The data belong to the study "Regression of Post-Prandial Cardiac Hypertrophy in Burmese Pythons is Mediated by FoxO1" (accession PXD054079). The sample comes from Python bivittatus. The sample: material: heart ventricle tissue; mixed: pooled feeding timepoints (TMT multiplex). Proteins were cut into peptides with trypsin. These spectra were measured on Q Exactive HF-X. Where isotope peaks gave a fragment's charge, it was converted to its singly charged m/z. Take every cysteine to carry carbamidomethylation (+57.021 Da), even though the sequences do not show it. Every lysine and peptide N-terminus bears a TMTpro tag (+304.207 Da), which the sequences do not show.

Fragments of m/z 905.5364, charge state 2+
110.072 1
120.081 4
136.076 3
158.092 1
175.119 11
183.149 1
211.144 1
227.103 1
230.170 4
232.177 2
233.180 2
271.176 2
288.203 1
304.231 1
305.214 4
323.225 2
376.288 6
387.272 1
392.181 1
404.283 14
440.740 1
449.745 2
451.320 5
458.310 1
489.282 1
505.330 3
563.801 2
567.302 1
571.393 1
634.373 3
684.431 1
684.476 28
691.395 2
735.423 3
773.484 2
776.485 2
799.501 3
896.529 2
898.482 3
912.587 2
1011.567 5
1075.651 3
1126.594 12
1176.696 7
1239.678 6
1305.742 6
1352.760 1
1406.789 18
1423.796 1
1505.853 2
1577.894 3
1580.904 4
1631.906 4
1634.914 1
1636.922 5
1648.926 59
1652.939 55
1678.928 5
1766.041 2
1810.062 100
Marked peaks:
136.076  Imm-Y
158.092  y1-NH3
175.119  y1
271.176  y2-NH3
288.203  y2
305.214  whole tag
376.288  a1
387.272  y3
392.181  internal YLD
404.283  b1
458.310  y4
505.330  b2
571.393  y5
634.373  b3
684.476  y6
735.423  b4
799.501  y7
896.529  precursor-H2O²⁺
898.482  b5
912.587  y8
1011.567  b6
1075.651  y9
1126.594  b7
1176.696  y10
1239.678  b8
1305.742  y11
1352.760  b9
1406.789  y12
1423.796  b10
1810.062  precursor
Proposed sequence: VTETYLDLLAVIR
Confidence: near certain
Modified residues: only the fixed ones
Theoretical neutral mass: 1809.0572 Da
Precursor mass error: +0.6 ppm
Taxon: Python bivittatus
Neutral mass: 1809.058 Da
Residues whose order the peaks leave open: none